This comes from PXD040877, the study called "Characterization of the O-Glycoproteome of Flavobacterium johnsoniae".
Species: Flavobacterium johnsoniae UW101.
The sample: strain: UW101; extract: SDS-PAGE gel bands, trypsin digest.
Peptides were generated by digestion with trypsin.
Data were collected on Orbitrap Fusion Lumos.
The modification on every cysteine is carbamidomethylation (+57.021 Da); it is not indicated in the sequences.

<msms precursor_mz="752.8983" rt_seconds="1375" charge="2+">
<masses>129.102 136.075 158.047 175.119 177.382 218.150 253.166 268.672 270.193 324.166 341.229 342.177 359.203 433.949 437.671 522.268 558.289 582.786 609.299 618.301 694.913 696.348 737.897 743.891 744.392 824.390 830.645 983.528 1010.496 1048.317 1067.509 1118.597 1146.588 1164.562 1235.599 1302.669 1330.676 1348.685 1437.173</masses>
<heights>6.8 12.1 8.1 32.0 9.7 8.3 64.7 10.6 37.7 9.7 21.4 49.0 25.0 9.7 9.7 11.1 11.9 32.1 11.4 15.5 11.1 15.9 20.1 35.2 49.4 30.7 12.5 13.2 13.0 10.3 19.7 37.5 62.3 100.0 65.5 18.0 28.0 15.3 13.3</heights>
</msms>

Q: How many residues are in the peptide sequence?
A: It has 15 residues.

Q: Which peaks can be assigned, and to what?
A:
imm(Y)	136.075
y_1	175.119
b_2-NH3	253.166
b_2	270.193
b_3	341.229
y_3-NH3	342.177
y_3	359.203
y_4	522.268
y_12 2+	582.786
y_5	609.299
y_13 2+	618.301
y_14 2+	696.348
precursor-H2O 2+	743.891
precursor-H2O 2+ iso1	744.392
y_8	824.390
b_11	983.528
y_10	1010.496
y_11	1067.509
a_12	1118.597
b_12	1146.588
y_12	1164.562
y_13	1235.599
a_14	1302.669
b_14	1330.676

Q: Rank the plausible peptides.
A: LRAPGSVGASSYPSR (99%)

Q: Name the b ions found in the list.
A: b2, b3, b11, b12 and b14.

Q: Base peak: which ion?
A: The ion at m/z 1164.562 is y_12, corresponding to the last 12 residues (PGSVGASSYPSR), charge 1+.

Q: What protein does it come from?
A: Large ribosomal subunit protein uL3 (rplC, A5FMY1), residues 140 to 154.

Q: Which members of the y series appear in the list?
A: y1, y3, y4, y5, y8, y10, y11, y12, y13 and y14.